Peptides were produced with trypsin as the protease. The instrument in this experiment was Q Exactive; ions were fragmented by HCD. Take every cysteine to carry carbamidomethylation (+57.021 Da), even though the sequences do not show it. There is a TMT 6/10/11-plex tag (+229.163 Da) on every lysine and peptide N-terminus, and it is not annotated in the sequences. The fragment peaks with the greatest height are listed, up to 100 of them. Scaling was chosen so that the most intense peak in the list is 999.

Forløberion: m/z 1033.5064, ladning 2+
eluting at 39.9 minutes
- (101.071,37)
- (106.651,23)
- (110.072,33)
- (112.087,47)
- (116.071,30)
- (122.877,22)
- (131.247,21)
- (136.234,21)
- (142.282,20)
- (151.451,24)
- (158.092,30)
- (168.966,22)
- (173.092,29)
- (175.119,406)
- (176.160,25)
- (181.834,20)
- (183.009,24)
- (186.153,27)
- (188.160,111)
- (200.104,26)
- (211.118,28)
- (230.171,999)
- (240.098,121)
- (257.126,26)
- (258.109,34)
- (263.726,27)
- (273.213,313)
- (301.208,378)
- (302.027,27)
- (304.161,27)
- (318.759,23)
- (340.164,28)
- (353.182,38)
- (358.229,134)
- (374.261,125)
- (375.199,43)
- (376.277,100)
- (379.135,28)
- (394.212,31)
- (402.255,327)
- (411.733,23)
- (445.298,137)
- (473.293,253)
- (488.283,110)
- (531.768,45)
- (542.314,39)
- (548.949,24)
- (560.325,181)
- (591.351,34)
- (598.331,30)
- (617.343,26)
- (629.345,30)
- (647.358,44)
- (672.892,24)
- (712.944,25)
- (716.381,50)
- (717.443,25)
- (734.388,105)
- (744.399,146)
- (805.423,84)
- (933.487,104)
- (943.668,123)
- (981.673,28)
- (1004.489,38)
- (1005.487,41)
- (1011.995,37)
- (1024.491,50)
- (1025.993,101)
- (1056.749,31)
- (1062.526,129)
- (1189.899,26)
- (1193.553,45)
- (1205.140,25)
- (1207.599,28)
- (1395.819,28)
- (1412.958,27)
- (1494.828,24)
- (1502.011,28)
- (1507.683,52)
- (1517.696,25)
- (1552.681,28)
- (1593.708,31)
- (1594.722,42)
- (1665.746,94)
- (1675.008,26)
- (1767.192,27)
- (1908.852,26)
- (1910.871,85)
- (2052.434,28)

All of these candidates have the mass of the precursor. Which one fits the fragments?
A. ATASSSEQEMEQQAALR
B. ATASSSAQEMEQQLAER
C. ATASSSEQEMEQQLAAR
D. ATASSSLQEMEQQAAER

ATASSSAQEMEQQLAER, labeled B.

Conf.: very high
Peak annotations: 230.171 is tag ion; 175.119 is y1+; 301.208 is b1+; 402.255 is b2+; 273.213 is a1+; 473.293 is b3+; 560.325 is b4+; 744.399 is y6+; 445.298 is a3+; 1062.526 is b9+; 374.261 is a2+; 240.098 is int(QE-H2O); 488.283 is y4+; 734.388 is b6+; 933.487 is b8+; 805.423 is b7+; 1024.491 is parent-H2O++; 716.381 is b6-H2O+; 112.087 is imm R-NH3; 647.358 is b5+; 375.199 is y3+; 1594.722 is y14+ 13C; 1005.487 is y8+ 13C; 542.314 is b4-H2O+; 1004.489 is y8+; 101.071 is imm Q; 258.109 is int(QE); 1593.708 is y14+; 629.345 is b5-H2O+; 158.092 is y1-NH3+; 598.331 is y5-H2O+; 173.092 is int(TA); 304.161 is y2+; 200.104 is int(AQ); 257.126 is int(QQ)